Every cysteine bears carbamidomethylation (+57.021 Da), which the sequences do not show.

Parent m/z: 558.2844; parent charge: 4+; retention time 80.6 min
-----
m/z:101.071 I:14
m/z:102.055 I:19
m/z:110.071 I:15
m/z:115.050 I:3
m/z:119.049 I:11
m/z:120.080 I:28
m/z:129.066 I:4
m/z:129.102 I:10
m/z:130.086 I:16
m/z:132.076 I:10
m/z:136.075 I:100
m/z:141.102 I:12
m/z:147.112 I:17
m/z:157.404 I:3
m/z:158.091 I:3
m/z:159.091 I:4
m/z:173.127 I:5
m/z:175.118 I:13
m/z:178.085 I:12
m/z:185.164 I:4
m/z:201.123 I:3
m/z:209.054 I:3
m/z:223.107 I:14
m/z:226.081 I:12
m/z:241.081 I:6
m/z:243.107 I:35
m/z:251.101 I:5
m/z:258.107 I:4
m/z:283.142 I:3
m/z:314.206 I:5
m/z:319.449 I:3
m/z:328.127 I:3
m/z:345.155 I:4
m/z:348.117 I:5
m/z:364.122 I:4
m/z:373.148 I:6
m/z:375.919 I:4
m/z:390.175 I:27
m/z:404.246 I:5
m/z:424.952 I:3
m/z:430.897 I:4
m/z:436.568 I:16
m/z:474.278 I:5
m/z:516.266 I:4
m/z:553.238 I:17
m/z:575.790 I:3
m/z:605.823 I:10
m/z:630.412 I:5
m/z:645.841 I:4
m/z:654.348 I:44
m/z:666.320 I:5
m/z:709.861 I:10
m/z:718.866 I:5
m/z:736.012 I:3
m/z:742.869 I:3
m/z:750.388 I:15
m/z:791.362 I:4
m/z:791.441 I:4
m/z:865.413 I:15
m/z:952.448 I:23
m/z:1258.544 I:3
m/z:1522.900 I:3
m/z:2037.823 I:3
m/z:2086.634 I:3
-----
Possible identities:
* NQFYLQEPAENHELLSGLK, probability 99%
Molecular formula: C100H152N26O32; Theoretical neutral mass: 2229.1066 Da; Precursor mass error: +0.8 ppm; Intensity explained: 65%; Backbone bonds with an ion: 10 of 18; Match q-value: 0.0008
Labelled peaks: immonium Q = 101.071 | immonium E = 102.055 | immonium H = 110.071 | immonium F = 120.080 | y1-H2O+ = 129.102 | y1-NH3+ = 130.086 | immonium Y = 136.075 | y1+ = 147.112 | int. LS-CO = 173.127 | int. LS = 201.123 | b2-NH3+ = 226.081 | b2+ = 243.107 | int. QE = 258.107 | int. LLS = 314.206 | b3-NH3+ = 373.148 | b3+ = 390.175 | y4+ = 404.246 | y12+++ = 436.568 | b4+ = 553.238 | y11++ = 605.823 | y6+ = 630.412 | y12-NH3++ = 645.841 | y12++ = 654.348 | b5+ = 666.320 | y13-H2O++ = 709.861 | y13++ = 718.866

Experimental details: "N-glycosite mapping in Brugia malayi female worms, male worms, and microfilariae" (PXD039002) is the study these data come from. Species of origin: Brugia malayi. Experimental condition: material: whole worms; time: adult female; treatment: PNGase F deglycosylation in 18O water; extract: total tryptic peptides (no enrichment). Digestion enzyme: trypsin. MS/MS on Q Exactive, fragmentation by HCD.